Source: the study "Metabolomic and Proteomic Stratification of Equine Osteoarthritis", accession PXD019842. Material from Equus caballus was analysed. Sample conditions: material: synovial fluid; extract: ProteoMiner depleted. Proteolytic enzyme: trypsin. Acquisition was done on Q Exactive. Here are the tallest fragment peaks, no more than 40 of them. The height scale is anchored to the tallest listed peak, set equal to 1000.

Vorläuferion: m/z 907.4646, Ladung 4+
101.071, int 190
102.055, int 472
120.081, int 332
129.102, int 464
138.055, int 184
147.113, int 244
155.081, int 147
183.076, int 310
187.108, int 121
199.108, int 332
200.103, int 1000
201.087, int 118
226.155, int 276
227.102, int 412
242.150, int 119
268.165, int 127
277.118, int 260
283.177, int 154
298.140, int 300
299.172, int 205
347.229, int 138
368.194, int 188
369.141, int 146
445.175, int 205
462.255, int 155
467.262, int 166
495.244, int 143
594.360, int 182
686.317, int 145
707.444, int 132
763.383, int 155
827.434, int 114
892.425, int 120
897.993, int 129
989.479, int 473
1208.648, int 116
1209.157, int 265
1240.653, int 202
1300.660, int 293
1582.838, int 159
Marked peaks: 147.113 is y1 +K | 347.229 is y3 +TV | 462.255 is y4 +D | 763.383 is y7 +ATE | 892.425 is y8 +E | 989.479 is y9 +P | 495.244 is y9^2 | 1300.660 is y12 +PTL | 1582.838 is y15 +GPK | 897.993 is y17^2 +VL | 1240.653 is y23^2 | 827.434 is y23^3 | 200.103 is b2 +AQ | 299.172 is b3 +V | 129.102 is y1-H2O | 1208.648 is y23-CH4SO^2 | 183.076 is b2-NH3 | 368.194 is b4-H2O | 467.262 is b5-H2O | 155.081 is internal GP | 187.108 is internal VS | 199.108 is internal PT | 201.087 is internal AE | 226.155 is internal PK | 227.102 is internal EP | 242.150 is internal LQ | 268.165 is internal LGP | 277.118 is internal FE | 283.177 is internal GPK | 298.140 is internal AEP | 445.175 is internal PEAM(ox) | 686.317 is internal PEAM(ox)LQ | 101.071 is imm. Q | 102.055 is imm. E | 120.081 is imm. F | 1209.157 is y23-CH4SO^2 13C
Candidate peptides:
1) AQVSVFEEGAEPEAM(ox)LQVLGPKPTLPEATEDTVK (prob. 0.90)
Theoretical neutral mass: 3625.8073 Da; Error: +6.1 ppm; Explained intensity: 93%; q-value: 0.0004; Source protein: Gelsolin (GSN, Q28372); Order taken from the database: A1-Q2, S4-E11, P12-Q17, V18-L19, G20-K22, P23-L25, A28-E30, T32-V33